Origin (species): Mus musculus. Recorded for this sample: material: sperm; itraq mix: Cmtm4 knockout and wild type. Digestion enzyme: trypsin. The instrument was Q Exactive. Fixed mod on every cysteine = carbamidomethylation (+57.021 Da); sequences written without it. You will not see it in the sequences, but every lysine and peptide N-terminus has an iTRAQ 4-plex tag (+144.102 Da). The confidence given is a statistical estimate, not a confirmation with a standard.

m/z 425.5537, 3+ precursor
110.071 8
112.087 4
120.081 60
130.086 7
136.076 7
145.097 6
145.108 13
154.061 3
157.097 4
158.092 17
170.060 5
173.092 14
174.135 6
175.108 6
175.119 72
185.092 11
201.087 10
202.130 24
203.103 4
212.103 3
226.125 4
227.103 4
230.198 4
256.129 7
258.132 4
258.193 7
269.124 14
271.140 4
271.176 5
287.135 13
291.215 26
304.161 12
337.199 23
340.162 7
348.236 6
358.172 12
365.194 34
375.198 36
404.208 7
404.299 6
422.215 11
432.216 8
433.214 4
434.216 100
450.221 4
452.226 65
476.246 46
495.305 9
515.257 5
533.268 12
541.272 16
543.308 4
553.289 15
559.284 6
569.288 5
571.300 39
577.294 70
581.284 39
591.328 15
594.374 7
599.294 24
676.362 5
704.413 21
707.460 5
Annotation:
immonium R-17: 112.087
immonium F: 120.081
immonium Y: 136.076
int TA-28: 145.097
cleaved tag: 145.108
y1-17: 158.092
int TA: 173.092
a1: 174.135
int TT-28: 175.108
y1: 175.119
int TT-18: 185.092
int AE: 201.087
b1: 202.130
int TT: 203.103
y2-17: 287.135
y2: 304.161
a2: 337.199
y3-17: 358.172
b2: 365.194
y3: 375.198
b3-18: 434.216
b3: 452.226
y4: 476.246
y5-18: 559.284
a4: 571.300
y5: 577.294
b4-18: 581.284
b4: 599.294
y6: 676.362
Possible peptides:
1. GYSFVTTAER (99%)
Modified residues: only the fixed ones
Share of listed intensity explained: 74%
Measured neutral mass: 1273.639 Da